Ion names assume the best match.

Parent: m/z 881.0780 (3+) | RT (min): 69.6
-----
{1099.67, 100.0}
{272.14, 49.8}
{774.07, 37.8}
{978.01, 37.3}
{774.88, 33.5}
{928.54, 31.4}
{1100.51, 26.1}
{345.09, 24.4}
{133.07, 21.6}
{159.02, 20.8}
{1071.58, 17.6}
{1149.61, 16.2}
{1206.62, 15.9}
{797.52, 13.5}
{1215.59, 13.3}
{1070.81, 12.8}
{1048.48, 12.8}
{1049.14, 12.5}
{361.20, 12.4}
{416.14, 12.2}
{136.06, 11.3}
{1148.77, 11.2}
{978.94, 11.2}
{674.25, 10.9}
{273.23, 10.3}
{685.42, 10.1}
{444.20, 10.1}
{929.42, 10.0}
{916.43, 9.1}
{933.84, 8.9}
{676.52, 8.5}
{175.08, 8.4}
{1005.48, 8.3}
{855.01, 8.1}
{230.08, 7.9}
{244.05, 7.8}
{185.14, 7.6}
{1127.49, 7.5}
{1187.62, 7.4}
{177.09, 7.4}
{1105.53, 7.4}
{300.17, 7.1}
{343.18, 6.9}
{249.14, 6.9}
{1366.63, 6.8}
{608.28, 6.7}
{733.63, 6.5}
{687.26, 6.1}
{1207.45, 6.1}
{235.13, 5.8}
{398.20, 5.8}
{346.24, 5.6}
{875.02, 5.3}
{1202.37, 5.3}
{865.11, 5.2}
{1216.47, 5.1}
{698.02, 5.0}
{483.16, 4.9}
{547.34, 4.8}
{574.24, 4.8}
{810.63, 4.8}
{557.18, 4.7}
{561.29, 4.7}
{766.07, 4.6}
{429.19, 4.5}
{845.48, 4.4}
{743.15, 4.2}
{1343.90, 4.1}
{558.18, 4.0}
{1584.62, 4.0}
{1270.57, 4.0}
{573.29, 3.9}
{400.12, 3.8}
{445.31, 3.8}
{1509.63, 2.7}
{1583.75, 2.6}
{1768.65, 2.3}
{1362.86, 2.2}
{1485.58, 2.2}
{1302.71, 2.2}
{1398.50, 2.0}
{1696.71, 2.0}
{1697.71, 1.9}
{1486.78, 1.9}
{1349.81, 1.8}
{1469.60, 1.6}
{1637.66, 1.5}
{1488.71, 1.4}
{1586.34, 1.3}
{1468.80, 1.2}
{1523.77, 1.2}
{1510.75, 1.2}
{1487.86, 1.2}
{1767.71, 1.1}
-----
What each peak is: 230.08 = b(3), 345.09 = b(4), 416.14 = a(5), 444.20 = b(5), 445.31 = b(5) M+1, 483.16 = b(6)-H2O, 561.29 = y(4), 674.25 = b(13)++, 676.52 = y(11)++ or y(5), 687.26 = b(7), 797.52 = y(13)++, 855.01 = y(14)++, 928.54 = y(15)++, 978.01 = y(16)++, 1048.48 = b(10), 1070.81 = y(17)++, 1099.67 = y(18)++, 1206.62 = y(20)++, 1270.57 = y(22)++
Match: TGADVGWVFDLEGEEGFRDREEK
Estimated probability: 99%
Elemental formula: C115H169N31O41
Precursor error: +1.1 ppm
Observed mass: 2640.212 Da

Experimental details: The sample was digested using trypsin. Precursors were fragmented using HCD; instrument: Orbitrap Fusion. Fragments were measured at unit resolution, so match them within 0.5 m/z.